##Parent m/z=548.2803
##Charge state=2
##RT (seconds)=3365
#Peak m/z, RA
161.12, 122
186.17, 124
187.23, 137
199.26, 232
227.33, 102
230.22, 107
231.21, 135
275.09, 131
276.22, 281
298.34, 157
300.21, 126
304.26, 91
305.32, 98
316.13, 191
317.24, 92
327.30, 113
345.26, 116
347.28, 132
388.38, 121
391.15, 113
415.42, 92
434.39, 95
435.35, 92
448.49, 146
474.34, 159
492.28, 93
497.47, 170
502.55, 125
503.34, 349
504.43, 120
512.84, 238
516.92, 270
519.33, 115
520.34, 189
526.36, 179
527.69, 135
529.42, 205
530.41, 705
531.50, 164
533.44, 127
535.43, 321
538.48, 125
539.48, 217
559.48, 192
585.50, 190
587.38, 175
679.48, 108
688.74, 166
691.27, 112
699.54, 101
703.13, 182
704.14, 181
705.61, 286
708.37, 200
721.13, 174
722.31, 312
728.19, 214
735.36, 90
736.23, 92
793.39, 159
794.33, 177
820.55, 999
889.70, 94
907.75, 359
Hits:
1. (+57.02)-MSDGLFLQK 55%
2. M(+57.02)SDGLFLQK 35%
Precursor neutral mass: 1094.546 Da
Matched peaks (first sequence): 161.12: a1, 276.22: b2, 388.38: y3, 391.15: b3, 535.43: y4, 539.48: precursor-H2O 2+, 705.61: y6, 708.37: b6, 820.55: y7, 907.75: y8

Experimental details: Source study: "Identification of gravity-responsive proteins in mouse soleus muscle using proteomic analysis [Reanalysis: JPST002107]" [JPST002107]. Species of origin: Mus musculus. Sample details: strain: C57BL/6J; material: soleus muscle; treatment: spaceflight. The peptides result from digestion with trypsin. Measured on LTQ Orbitrap Elite. Fragment masses are of low resolution, good to about 0.5 m/z.